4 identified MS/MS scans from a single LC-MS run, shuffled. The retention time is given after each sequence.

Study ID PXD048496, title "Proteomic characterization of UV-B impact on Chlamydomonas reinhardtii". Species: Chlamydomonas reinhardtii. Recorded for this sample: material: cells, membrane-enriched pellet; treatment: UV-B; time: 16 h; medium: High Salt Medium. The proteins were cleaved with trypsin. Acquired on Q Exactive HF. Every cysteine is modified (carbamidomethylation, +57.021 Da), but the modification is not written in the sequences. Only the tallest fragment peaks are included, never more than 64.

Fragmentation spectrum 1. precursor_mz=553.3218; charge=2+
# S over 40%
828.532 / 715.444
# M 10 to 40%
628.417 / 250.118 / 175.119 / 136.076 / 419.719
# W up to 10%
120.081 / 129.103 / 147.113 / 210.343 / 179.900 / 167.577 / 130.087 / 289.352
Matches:
* NYLSNLIIR [99%]
Peak assignments:
136.076	Y immonium
175.119	y1
250.118	a2
628.417	y5
715.444	y6
828.532	y7
RT (min): 59.8

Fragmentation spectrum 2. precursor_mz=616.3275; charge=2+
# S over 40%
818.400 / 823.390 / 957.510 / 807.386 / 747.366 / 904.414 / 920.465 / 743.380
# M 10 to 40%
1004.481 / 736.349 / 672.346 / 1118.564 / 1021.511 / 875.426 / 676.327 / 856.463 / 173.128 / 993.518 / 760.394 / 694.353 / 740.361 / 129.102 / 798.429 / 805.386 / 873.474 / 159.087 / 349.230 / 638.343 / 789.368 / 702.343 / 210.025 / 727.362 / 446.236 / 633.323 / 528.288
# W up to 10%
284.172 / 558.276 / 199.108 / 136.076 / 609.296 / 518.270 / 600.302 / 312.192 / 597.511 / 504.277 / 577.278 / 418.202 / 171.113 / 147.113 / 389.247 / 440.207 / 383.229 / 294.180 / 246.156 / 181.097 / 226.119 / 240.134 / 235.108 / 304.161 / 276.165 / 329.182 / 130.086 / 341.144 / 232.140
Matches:
* IPTIAAM(+15.99)AYHK [99%]
Peak assignments:
129.102	y1-18
130.086	y1-17
136.076	Y immonium
147.113	y1
284.172	y2
294.180	b3-18
312.192	b3
383.229	PTIA internal
518.270	y4
672.346	y6-64
736.349	y6
743.380	y7-64
807.386	y7
856.463	y8-64
920.465	y8
957.510	y9-64
1004.481	y9-17
1021.511	y9
1118.564	y10
RT (min): 15.8

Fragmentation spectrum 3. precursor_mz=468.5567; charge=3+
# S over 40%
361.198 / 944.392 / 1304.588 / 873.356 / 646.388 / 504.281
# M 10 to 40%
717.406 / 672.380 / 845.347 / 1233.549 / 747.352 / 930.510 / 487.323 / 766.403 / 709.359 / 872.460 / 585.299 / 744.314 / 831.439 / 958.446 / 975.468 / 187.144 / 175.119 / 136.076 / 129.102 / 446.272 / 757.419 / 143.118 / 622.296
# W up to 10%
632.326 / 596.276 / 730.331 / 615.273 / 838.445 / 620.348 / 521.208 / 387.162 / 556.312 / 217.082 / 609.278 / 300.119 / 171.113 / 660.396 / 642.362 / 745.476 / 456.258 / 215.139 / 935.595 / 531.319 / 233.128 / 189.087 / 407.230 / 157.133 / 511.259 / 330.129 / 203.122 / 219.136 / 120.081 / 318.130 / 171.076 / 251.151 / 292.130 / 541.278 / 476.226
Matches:
* VAEEIDDRDWR [99%]
Peak assignments:
143.118	a2
171.113	b2
175.119	y1
330.129	AEE internal
361.198	y2
387.162	DDR internal
476.226	y3
615.273	b10^2
632.326	y4
730.331	y5-17
747.352	y5
845.347	y6-17
958.446	y7-17
975.468	y7
1233.549	y9
1304.588	y10
RT (min): 16.6

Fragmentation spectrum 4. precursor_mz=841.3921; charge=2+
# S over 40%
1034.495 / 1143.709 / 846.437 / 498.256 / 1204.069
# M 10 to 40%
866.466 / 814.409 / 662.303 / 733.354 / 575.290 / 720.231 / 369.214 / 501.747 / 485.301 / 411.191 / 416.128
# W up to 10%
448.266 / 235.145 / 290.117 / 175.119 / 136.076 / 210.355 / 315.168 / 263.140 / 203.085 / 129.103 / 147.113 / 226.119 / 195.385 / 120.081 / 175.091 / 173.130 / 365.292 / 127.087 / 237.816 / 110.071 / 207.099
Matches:
* AMSLNMGMLASNDQAK [99%]
Peak assignments:
129.103	y1-18
147.113	y1
175.091	a2
203.085	b2
290.117	b3
315.168	SLN internal
575.290	y5
662.303	y6
733.354	y7
846.437	y8
1034.495	y10
RT (min): 48.2